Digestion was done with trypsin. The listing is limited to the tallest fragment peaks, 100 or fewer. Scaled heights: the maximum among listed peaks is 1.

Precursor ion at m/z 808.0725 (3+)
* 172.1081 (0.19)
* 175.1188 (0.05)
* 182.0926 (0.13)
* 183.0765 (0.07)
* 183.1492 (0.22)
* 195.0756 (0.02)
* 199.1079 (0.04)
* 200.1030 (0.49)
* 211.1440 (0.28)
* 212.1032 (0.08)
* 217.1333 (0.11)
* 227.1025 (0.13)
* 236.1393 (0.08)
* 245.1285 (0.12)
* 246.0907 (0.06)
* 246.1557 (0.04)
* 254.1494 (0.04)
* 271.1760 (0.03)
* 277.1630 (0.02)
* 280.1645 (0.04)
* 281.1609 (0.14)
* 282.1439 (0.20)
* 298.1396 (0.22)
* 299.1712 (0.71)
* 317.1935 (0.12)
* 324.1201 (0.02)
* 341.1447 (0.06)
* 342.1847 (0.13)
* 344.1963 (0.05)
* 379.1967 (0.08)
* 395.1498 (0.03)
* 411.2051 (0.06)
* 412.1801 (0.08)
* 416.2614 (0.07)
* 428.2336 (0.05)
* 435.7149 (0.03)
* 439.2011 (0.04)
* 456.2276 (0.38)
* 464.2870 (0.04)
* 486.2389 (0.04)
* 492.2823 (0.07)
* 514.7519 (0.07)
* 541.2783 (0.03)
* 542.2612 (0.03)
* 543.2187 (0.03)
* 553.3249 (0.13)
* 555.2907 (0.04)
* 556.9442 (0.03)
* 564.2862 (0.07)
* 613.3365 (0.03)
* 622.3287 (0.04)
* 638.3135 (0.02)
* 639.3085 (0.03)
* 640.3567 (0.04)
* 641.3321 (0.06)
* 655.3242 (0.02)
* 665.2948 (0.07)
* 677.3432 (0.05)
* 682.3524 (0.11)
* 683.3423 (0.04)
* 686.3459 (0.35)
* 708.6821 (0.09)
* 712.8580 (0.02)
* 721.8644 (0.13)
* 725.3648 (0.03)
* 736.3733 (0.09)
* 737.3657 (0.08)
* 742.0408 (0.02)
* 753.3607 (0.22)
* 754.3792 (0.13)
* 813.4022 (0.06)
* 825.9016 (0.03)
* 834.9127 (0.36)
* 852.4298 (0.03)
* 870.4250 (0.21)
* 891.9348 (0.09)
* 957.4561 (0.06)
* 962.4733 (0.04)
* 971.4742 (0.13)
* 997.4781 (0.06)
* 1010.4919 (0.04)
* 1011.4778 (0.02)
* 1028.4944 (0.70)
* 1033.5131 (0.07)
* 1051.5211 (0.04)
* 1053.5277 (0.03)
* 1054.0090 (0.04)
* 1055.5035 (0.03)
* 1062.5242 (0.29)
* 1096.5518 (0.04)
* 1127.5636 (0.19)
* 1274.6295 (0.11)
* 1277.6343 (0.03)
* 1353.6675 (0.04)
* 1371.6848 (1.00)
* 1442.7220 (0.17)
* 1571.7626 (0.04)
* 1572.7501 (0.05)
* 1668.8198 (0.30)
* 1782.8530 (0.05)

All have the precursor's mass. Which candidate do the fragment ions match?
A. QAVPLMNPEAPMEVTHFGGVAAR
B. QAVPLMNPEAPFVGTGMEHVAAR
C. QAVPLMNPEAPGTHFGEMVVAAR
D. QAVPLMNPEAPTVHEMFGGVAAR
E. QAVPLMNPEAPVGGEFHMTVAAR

QAVPLMNPEAPFVGTGMEHVAAR, option B. Counting the matched b and y ions gives 22 for A, 30 for B, 22 for C, 22 for D and 22 for E.

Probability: 0.99
Peaks accounted for:
ion	m/z
y1	175.1188
y2	246.1557
y3	317.1935
y4	416.2614
y5	553.3249
y5²⁺	277.1630
y7	813.4022
y8	870.4250
y8²⁺	435.7149
y9	971.4742
y9²⁺	486.2389
y10	1028.4944
y10²⁺	514.7519
y11	1127.5636
y11²⁺	564.2862
y12	1274.6295
y13	1371.6848
y13²⁺	686.3459
y14	1442.7220
y14²⁺	721.8644
y15	1571.7626
y16	1668.8198
y16²⁺	834.9127
y17	1782.8530
y17²⁺	891.9348
y18²⁺	957.4561
y20²⁺	1062.5242
y20³⁺	708.6821
b2	200.1030
b3	299.1712
b10	1051.5211
y10-H2O	1010.4919
y10-NH3	1011.4778
y13-H2O	1353.6675
y13-H2O²⁺	677.3432
y14-H2O²⁺	712.8580
y16-H2O²⁺	825.9016
y20-NH3²⁺	1054.0090
b2-H2O	182.0926
b2-NH3	183.0765
b3-H2O	281.1609
b3-NH3	282.1439
b4-NH3	379.1967
b5-NH3	492.2823
b7-H2O	736.3733
b7-NH3	737.3657
b9-H2O	962.4733
b10-H2O	1033.5131
b12-H2O	1277.6343
a2	172.1081
a3	271.1760
PL-CO internal	183.1492
PE-CO internal	199.1079
PL internal	211.1440
NP internal	212.1032
PF-CO internal	217.1333
PE internal	227.1025
PF internal	245.1285
MN internal	246.0907
PEA internal	298.1396
NPE internal	341.1447
PLM internal	342.1847
PFV internal	344.1963
NPEA internal	412.1801
PLMN internal	456.2276
PEAPF internal	542.2612
PEAPFV internal	641.3321